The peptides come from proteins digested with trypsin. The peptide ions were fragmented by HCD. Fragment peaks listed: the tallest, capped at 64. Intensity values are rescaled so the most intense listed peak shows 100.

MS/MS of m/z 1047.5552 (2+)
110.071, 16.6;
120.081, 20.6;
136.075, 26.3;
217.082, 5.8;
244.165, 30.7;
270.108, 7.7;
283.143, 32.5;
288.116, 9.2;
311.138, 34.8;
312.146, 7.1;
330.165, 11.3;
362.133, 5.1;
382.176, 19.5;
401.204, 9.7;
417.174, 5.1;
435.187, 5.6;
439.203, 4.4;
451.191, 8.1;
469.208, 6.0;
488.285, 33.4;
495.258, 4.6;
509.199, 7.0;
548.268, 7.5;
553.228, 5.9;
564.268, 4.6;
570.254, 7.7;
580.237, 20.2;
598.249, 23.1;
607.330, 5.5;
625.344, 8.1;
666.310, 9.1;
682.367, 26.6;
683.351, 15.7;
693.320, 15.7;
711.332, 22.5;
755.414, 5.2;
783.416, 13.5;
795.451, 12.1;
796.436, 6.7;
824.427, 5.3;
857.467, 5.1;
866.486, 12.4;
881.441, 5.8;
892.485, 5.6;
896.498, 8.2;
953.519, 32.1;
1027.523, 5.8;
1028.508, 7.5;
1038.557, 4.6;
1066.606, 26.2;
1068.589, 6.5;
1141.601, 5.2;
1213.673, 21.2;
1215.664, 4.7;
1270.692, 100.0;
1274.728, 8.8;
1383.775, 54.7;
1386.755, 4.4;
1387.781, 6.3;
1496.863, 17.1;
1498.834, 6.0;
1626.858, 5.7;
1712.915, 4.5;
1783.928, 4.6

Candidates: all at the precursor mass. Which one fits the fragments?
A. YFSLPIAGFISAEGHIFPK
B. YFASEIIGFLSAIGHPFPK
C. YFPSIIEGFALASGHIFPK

Candidate B: YFASEIIGFLSAIGHPFPK.

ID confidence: almost certain
Fragment annotation: y12 1270.692; y13 1383.775; b2 311.138; y4 488.285; a2 283.143; y9 953.519; y2 244.165; y6 682.367; Y immonium 136.075; y10 1066.606; b5 598.249; b6 711.332; y11 1213.673; F immonium 120.081; b5-H2O 580.237; b3 382.176; y14 1496.863; H immonium 110.071; b6-H2O 693.320; y8 866.486; y7 795.451; int SEI 330.165; int ASEI 401.204; int ASE 288.116; y5 625.344; int ASE-H2O 270.108; a5 570.254; b9 1028.508; b4 469.208; b8 881.441; int SE 217.082; int FASE 435.187; y17(2+) 892.485; b10 1141.601; prec-H2O(2+) 1038.557